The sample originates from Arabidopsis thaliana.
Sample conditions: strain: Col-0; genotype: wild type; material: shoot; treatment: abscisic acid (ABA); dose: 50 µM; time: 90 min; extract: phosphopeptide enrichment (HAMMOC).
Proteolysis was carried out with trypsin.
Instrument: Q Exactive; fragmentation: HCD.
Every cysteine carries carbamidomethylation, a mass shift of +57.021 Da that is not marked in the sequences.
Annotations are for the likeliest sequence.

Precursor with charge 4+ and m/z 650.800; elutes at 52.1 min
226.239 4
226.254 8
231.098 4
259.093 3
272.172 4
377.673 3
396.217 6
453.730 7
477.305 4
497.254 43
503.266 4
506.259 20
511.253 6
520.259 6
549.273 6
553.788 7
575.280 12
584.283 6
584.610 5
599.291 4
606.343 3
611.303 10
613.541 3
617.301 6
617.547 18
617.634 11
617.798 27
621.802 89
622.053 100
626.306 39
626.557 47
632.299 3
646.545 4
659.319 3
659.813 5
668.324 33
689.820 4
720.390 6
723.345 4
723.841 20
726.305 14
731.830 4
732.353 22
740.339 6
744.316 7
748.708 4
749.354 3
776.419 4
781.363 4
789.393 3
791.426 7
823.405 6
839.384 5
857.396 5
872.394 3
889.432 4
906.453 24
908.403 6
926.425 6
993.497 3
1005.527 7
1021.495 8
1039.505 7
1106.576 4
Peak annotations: {"a2": 231.098, "b2": 259.093, "y7^2": 396.217, "y8^2": 453.730, "y4": 477.305, "y9^2": 503.266, "b9-H3PO4^2": 520.259, "y10^2": 553.788, "b10-H3PO4^2": 584.283, "y5": 606.343, "y11^2": 611.303, "parent-H3PO4^4": 626.306, "parent-H3PO4^4 M+1": 626.557, "parent-NH3^4": 646.545, "y12-H2O^2": 659.319, "y12-NH3^2": 659.813, "y12^2": 668.324, "y6": 720.390, "y13-H2O^2": 723.345, "y13-NH3^2": 723.841, "b6-H2O": 726.305, "y13^2": 732.353, "b6": 744.316, "y20^3": 781.363, "y7": 791.426, "y15-H3PO4^2": 823.405, "b7-H2O": 839.384, "b7": 857.396, "y15^2": 872.394, "y8-NH3": 889.432, "y8": 906.453, "b8-H3PO4": 926.425, "y9": 1005.527, "b9-H3PO4": 1039.505, "y10": 1106.576}
Peptide: EEVRDDIS[Phospho]LQNDTVDANETTKK
Posterior probability: 0.99
PTMs: phosphorylation on S8; Molecular formula: C102H171N30O47P; Theoretical neutral mass: 2599.1650 Da; Explained intensity: 45%; Bond coverage: 13 of 21; Measured neutral mass: 2599.171 Da; Residues whose order the peaks leave open: V3-D6, S8-L9, T19-K22